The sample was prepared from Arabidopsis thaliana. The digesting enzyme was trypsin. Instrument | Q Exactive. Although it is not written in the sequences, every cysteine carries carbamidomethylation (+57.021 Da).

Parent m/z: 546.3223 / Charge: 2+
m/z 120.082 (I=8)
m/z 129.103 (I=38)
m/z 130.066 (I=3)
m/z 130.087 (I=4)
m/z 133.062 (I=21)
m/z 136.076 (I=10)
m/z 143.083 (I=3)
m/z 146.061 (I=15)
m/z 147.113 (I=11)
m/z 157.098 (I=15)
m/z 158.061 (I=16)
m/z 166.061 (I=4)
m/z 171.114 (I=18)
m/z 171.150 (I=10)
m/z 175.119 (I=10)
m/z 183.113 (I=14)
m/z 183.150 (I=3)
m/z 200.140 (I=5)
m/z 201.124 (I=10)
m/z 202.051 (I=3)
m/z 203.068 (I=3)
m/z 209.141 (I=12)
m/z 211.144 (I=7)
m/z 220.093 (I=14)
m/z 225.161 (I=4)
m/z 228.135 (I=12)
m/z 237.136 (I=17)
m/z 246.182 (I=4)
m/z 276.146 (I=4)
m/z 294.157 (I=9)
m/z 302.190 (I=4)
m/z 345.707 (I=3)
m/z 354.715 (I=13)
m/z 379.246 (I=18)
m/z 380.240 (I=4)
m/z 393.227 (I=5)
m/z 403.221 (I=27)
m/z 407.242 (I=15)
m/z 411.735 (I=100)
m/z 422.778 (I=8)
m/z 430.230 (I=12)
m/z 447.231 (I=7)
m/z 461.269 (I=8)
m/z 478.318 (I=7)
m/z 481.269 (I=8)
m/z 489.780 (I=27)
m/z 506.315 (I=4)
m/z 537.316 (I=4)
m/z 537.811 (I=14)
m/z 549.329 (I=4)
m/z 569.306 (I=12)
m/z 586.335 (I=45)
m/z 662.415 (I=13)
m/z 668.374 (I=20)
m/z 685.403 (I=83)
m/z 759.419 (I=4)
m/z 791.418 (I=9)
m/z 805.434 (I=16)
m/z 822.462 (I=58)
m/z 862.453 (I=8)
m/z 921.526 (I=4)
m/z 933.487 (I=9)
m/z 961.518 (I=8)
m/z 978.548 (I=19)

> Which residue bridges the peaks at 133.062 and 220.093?
The gap amounts to 87.031; the matching residue is serine (S) at residue mass 87.032.

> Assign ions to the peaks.
133.06 y1, 220.09 y2, 430.23 y4, 586.34 y5, 685.40 y6, 822.46 y7, 411.74 y7²⁺, 921.53 y8, 461.27 y8²⁺, 978.55 y9, 489.78 y9²⁺, 171.11 b2, 407.24 b4, 506.32 b5, 662.42 b6, 380.24 b7²⁺, 203.07 y2-NH3, 569.31 y5-NH3, 668.37 y6-NH3, 805.43 y7-NH3, 403.22 y7-NH3²⁺, 961.52 y9-NH3, 481.27 y9-NH3²⁺, 379.25 a4, 478.32 a5, 537.32 p-H2O²⁺, 537.81 p-NH3²⁺, 129.10 int(GV-CO), 157.10 int(GV), 183.11 int(LS-H2O), 183.15 int(PL-CO), 201.12 int(LS), 209.14 int(VH-CO), 211.14 int(PL), 237.14 int(VH), 294.16 int(GVH), 393.23 int(GVHV)

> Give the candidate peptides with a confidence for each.
IGVHVRPLSN
Estimated confidence: 99%

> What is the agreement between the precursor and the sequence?
From the calculated m/z, 546.3196, an error of +4.9 ppm follows.

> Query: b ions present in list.
b2, b4, b5, b6 and b7.

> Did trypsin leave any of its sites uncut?
Zero.

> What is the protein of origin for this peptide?
PYK10-binding protein 1 (PBP1, O04314), residues 289 to 298; number of other genes with the same peptide: 3.